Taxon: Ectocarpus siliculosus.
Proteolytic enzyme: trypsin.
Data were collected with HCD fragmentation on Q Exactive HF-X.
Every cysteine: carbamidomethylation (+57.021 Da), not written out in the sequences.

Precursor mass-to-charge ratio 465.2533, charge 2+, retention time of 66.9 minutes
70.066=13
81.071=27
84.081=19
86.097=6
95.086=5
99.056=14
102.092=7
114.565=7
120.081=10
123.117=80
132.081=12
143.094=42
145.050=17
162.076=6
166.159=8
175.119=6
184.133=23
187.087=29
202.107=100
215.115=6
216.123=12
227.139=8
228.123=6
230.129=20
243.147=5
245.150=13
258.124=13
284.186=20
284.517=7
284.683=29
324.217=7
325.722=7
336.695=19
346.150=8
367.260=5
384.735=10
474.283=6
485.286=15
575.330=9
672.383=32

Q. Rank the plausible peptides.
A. AWPTWLR - 0.95

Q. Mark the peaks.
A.
70.07,immonium P
86.10,immonium L/I
175.12,y1
230.13,a2
258.12,b2
336.70,y5^2+
474.28,y3
575.33,y4
672.38,y5

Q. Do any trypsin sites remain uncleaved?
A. No.

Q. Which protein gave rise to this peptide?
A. Uncharacterized protein (Esi_0135_0040, D7FJN5), residues 101 to 107 (shared; other genes: 1).

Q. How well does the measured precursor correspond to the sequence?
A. The m/z calculates to 465.2532, so the error is +0.1 ppm.

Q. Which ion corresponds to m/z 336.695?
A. m/z 336.695 corresponds to y5^2+, i.e. the last 5 residues (PTWLR), charge 2+.